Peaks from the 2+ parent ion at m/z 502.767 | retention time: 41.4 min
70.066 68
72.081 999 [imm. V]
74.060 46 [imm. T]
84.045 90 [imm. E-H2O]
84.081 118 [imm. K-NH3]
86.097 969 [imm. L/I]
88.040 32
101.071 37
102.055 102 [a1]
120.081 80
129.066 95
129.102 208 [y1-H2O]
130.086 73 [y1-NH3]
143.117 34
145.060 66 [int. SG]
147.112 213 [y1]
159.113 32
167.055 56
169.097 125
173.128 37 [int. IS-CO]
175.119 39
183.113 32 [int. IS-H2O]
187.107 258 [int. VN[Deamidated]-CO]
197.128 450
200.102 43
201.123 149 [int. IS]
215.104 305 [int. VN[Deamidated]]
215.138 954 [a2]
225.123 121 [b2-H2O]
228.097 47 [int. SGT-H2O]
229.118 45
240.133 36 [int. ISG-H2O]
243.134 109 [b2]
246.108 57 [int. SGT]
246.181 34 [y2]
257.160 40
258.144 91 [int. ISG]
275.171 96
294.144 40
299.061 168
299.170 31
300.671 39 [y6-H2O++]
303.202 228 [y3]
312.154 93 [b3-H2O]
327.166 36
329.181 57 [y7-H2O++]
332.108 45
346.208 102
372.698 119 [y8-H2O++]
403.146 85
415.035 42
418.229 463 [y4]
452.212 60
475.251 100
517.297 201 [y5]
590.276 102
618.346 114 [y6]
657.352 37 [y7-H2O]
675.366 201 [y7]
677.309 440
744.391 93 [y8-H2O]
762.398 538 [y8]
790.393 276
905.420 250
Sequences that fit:
1. EISGTVN[Deamidated]GVK (0.99)
Mods: deamidation on N7 | Elemental formula: C42H73N11O17 | Calculated monoisotopic mass: 1003.5186 Da | Intensity explained: 71% | Bonds covered: 8 of 9 | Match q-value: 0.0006

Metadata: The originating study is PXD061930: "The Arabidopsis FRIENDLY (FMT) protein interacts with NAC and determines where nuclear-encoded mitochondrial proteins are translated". The analysed material came from Arabidopsis thaliana. Recorded for this sample: material: seedlings; time: 8 days growth, 6 h biotin labelling; medium: liquid medium; extract: streptavidin-purified biotinylated proteins, on-bead trypsin digest. enzyme=trypsin. Data were collected on Q Exactive Plus.